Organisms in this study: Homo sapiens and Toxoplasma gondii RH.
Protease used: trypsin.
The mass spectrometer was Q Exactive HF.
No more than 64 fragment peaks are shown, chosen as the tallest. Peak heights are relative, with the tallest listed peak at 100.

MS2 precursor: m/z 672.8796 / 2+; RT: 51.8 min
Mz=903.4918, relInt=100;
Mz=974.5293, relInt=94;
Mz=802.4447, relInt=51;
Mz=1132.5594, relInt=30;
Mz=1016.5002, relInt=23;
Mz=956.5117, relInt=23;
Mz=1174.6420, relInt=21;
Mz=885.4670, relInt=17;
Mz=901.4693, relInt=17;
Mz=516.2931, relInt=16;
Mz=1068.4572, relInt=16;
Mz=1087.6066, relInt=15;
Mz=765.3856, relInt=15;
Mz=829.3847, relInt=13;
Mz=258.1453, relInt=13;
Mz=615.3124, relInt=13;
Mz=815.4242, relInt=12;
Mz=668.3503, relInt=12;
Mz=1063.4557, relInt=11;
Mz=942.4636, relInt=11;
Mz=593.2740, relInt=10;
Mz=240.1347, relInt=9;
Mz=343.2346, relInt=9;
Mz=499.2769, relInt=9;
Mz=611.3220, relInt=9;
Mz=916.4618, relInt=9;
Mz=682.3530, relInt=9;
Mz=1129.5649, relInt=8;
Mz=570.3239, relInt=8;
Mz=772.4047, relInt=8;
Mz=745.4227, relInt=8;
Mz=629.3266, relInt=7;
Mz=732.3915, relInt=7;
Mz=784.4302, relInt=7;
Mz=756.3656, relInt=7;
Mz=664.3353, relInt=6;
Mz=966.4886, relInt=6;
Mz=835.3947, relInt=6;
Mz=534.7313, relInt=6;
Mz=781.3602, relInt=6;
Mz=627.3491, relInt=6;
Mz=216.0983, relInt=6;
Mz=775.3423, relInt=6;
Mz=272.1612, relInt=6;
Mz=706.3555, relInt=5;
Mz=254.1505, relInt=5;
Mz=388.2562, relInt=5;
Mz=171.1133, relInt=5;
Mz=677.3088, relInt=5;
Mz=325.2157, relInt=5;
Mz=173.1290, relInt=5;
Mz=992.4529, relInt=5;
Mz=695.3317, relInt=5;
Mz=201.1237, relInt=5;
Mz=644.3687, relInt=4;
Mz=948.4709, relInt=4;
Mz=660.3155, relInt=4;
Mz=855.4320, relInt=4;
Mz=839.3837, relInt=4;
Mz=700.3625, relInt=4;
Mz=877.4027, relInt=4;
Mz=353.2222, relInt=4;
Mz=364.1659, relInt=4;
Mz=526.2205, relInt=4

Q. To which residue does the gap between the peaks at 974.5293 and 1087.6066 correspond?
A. Between the peaks lies a gap of 113.0773, matching leucine or isoleucine (L/I), for which the residue mass is 113.0841.

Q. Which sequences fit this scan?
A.
#1 VASLATGTQQIQK | high, 99%

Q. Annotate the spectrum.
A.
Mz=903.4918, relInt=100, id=y8;
Mz=974.5293, relInt=94, id=y9;
Mz=802.4447, relInt=51, id=y7;
Mz=1132.5594, relInt=30, id=n/a;
Mz=1016.5002, relInt=23, id=n/a;
Mz=956.5117, relInt=23, id=y9-H2O;
Mz=1174.6420, relInt=21, id=y11;
Mz=885.4670, relInt=17, id=n/a;
Mz=901.4693, relInt=17, id=n/a;
Mz=516.2931, relInt=16, id=n/a;
Mz=1068.4572, relInt=16, id=n/a;
Mz=1087.6066, relInt=15, id=y10;
Mz=765.3856, relInt=15, id=n/a;
Mz=829.3847, relInt=13, id=n/a;
Mz=258.1453, relInt=13, id=b3;
Mz=615.3124, relInt=13, id=n/a;
Mz=815.4242, relInt=12, id=n/a;
Mz=668.3503, relInt=12, id=n/a;
Mz=1063.4557, relInt=11, id=n/a;
Mz=942.4636, relInt=11, id=n/a;
Mz=593.2740, relInt=10, id=n/a;
Mz=240.1347, relInt=9, id=b3-H2O;
Mz=343.2346, relInt=9, id=n/a;
Mz=499.2769, relInt=9, id=n/a;
Mz=611.3220, relInt=9, id=n/a;
Mz=916.4618, relInt=9, id=n/a;
Mz=682.3530, relInt=9, id=n/a;
Mz=1129.5649, relInt=8, id=n/a;
Mz=570.3239, relInt=8, id=n/a;
Mz=772.4047, relInt=8, id=n/a;
Mz=745.4227, relInt=8, id=y6;
Mz=629.3266, relInt=7, id=n/a;
Mz=732.3915, relInt=7, id=n/a;
Mz=784.4302, relInt=7, id=y7-H2O;
Mz=756.3656, relInt=7, id=n/a;
Mz=664.3353, relInt=6, id=n/a;
Mz=966.4886, relInt=6, id=n/a;
Mz=835.3947, relInt=6, id=n/a;
Mz=534.7313, relInt=6, id=n/a;
Mz=781.3602, relInt=6, id=n/a;
Mz=627.3491, relInt=6, id=y5-NH3;
Mz=216.0983, relInt=6, id=n/a;
Mz=775.3423, relInt=6, id=n/a;
Mz=272.1612, relInt=6, id=int. ASL;
Mz=706.3555, relInt=5, id=n/a;
Mz=254.1505, relInt=5, id=int. ASL-H2O;
Mz=388.2562, relInt=5, id=y3;
Mz=171.1133, relInt=5, id=b2;
Mz=677.3088, relInt=5, id=n/a;
Mz=325.2157, relInt=5, id=n/a;
Mz=173.1290, relInt=5, id=int. SL-CO;
Mz=992.4529, relInt=5, id=n/a;
Mz=695.3317, relInt=5, id=n/a;
Mz=201.1237, relInt=5, id=int. SL;
Mz=644.3687, relInt=4, id=y5;
Mz=948.4709, relInt=4, id=n/a;
Mz=660.3155, relInt=4, id=n/a;
Mz=855.4320, relInt=4, id=n/a;
Mz=839.3837, relInt=4, id=n/a;
Mz=700.3625, relInt=4, id=n/a;
Mz=877.4027, relInt=4, id=n/a;
Mz=353.2222, relInt=4, id=b4-H2O;
Mz=364.1659, relInt=4, id=n/a;
Mz=526.2205, relInt=4, id=n/a

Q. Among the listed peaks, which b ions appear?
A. b2 and b3.

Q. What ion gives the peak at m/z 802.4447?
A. The peak at m/z 802.4447 belongs to y7, i.e. the last 7 residues (GTQQIQK), charge 1+.

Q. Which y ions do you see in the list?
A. y3, y5, y6, y7, y8, y9, y10 and y11.

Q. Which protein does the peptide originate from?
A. Dense granule protein GRA11 (TGRH88_085180, A0A7J6KGU0, Toxoplasma gondii), residues 145 to 157.